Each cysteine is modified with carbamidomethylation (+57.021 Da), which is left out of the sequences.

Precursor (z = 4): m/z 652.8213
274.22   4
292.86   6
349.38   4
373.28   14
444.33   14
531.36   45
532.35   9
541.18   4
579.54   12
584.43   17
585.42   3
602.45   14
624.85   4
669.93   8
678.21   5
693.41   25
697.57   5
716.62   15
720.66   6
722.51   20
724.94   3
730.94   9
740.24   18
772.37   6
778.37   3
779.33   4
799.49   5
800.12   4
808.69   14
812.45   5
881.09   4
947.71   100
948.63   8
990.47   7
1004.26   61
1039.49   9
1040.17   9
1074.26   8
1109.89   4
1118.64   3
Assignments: y2 +VR 274.22, y3 +V 373.28, y4 +A 444.33, y5 +S 531.36, y6 +A 602.45, y19+++ 778.37, b12++ 808.69, b14++ +YD 947.71, b15++ +L 1004.26, b15+++ 669.93, b16++ +A 1039.49, b16+++ 693.41, b17+++ +S 722.51, b18++ +A 1118.64, y6-H2O 584.43, y7-H2O 697.57, b12-H2O++ 799.49, b13-H2O++ 881.09, b17-H2O++ 1074.26, y5 iso1 532.35
Top hit: YIHQWEEIFHMTYDLASAVVR (confidence 0.99)
Modified residues: none
Intensity explained: 74%
Bonds covered: 8 of 20
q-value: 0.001
Precursor neutral mass: 2607.256 Da
Stretches of unproven order: Y1-I2, H3-T12, Y13-D14, V20-R21

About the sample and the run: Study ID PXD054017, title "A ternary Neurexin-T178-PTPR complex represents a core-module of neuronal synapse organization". The study's record names Mus musculus and Rattus norvegicus. Recorded for this sample: material: brain membrane fraction; treatment: affinity purification with anti-TAFA2; method: Orbitrap Elite, CID top10. Cleaved with trypsin. Method used for fragmentation: CID. Expect fragment mass errors of up to 0.5 m/z.